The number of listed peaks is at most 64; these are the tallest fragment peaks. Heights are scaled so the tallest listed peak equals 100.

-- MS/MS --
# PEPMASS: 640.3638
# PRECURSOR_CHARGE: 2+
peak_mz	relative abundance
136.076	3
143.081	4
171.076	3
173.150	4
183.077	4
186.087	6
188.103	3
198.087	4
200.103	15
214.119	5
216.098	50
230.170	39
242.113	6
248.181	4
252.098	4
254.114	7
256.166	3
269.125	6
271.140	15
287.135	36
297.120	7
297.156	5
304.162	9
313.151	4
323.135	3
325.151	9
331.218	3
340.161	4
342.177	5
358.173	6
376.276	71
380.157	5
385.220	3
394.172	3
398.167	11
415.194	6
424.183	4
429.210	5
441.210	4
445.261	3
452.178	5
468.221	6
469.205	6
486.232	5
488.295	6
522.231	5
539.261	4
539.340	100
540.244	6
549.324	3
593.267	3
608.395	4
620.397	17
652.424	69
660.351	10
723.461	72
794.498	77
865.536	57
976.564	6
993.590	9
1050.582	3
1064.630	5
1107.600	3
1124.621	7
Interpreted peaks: 136.076 -> imm. Y, 143.081 -> AA internal, 186.087 -> NA internal, 188.103 -> a2, 198.087 -> b2-18, 200.103 -> AQ internal, 214.119 -> AAA internal, 216.098 -> b2, 230.170 -> whole tag, 256.166 -> AAL internal, 269.125 -> b3-18, 271.140 -> AQA internal, 287.135 -> b3, 342.177 -> AQAA internal, 376.276 -> y1, 398.167 -> b4-17, 415.194 -> b4, 468.221 -> b5-18, 469.205 -> b5-17, 486.232 -> b5, 539.261 -> b6-18, 539.340 -> y2, 540.244 -> b6-17, 652.424 -> y3, 723.461 -> y4, 794.498 -> y5, 865.536 -> y6, 976.564 -> y7-17, 993.590 -> y7, 1064.630 -> y8
Rank 1: TNAQAAALYK(tmt) (99%)
Modifications: a TMT 6/10/11-plex tag on K10 | Calculated monoisotopic mass: 1278.7135 Da | Error: -0.3 ppm | Bond coverage: 8 of 9 | Residues whose order the peaks leave open: T1-N2

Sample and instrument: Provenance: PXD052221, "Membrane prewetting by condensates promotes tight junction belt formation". The sample comes from Canis lupus familiaris. Sample conditions: strain: MDCK-II. enzyme=trypsin. Acquisition instrument: Orbitrap Fusion Lumos.